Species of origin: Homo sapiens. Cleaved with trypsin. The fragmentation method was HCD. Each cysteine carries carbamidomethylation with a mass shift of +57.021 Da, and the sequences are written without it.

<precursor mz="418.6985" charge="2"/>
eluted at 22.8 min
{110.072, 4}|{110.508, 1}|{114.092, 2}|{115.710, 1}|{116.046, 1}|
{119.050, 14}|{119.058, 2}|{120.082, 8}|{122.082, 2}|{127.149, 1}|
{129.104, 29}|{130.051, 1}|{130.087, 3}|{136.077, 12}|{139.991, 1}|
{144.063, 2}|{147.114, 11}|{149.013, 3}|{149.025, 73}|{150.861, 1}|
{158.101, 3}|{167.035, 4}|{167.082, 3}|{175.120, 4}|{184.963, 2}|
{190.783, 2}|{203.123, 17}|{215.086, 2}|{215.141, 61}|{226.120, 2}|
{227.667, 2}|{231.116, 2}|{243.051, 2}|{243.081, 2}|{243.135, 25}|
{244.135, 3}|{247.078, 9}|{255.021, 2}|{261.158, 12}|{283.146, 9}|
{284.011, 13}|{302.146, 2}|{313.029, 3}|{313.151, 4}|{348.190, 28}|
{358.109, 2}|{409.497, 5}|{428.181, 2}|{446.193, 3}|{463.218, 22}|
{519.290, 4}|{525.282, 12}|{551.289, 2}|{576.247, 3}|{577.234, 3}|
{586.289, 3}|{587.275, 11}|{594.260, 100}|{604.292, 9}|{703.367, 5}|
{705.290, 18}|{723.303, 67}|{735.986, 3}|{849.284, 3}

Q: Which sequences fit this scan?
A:
#1 IEMDSNK: confident

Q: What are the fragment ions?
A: 594.260 (y5), 723.303 (y6), 215.141 (a2), 129.104 (y1-18), 348.190 (y3), 243.135 (b2), 463.218 (y4), 705.290 (y6-18), 261.158 (y2), 147.114 (y1), 247.078 (int MD), 130.087 (y1-17), 576.247 (y5-18), 446.193 (y4-17), 577.234 (y5-17)

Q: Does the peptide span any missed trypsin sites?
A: No.

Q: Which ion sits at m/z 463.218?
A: The peak at m/z 463.218 is the ion y4, which here means the last 4 residues (DSNK), charge 1+.